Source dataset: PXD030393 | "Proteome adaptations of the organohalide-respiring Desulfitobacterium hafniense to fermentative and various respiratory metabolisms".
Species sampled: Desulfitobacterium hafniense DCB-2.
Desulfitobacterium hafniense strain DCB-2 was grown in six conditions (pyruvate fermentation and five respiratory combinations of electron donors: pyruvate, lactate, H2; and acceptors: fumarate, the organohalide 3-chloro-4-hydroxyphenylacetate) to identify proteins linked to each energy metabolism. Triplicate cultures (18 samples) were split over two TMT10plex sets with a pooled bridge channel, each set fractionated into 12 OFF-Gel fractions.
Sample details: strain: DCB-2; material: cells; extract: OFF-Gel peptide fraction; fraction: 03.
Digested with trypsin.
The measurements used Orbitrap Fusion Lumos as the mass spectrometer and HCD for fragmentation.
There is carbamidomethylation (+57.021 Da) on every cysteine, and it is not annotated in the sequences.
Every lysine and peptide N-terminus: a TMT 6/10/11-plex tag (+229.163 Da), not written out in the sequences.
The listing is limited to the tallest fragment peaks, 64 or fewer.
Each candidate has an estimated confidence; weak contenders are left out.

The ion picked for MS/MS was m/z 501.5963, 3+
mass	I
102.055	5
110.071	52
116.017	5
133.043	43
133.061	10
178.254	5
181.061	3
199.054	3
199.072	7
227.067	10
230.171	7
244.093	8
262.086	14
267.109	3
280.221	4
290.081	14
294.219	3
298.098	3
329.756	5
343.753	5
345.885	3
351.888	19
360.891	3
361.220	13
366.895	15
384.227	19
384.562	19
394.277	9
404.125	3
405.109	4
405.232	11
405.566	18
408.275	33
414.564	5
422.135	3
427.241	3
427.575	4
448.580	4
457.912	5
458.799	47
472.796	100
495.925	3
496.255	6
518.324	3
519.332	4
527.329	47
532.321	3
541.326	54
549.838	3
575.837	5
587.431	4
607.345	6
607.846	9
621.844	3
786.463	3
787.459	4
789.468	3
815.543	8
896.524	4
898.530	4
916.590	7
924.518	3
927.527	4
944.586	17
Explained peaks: [(133.061, "y1 +N"), (422.135, "y3 +CE"), (587.431, "b1 +K"), (294.219, "b1^2"), (343.753, "b2^2 +V"), (815.543, "b3 +E"), (408.275, "b3^2"), (944.586, "b4 +E"), (472.796, "b4^2"), (541.326, "b5^2 +H"), (244.093, "y2-H2O"), (404.125, "y3-H2O"), (405.109, "y3-NH3"), (532.321, "b5-H2O^2"), (916.590, "a4"), (495.925, "prec-NH3^3"), (262.086, "int CE-CO"), (267.109, "int EH"), (290.081, "int CE"), (298.098, "int HC"), (102.055, "imm. E"), (110.071, "imm. H"), (133.043, "imm. C(cam)"), (230.171, "whole tag")]
Match: KVEEHCEN
Assignment confidence: 98%
Modifications: only the fixed ones
Chemical formula: C57[13C]8H105N15[15N]2O21S
Error: +4.7 ppm
Cleavages seen: 6 of 7
Protein: Precorrin-6x reductase (Dhaf_1301, B8G239)
Residues: 254-261
Species: Desulfitobacterium hafniense
Observed mass: 1501.767 Da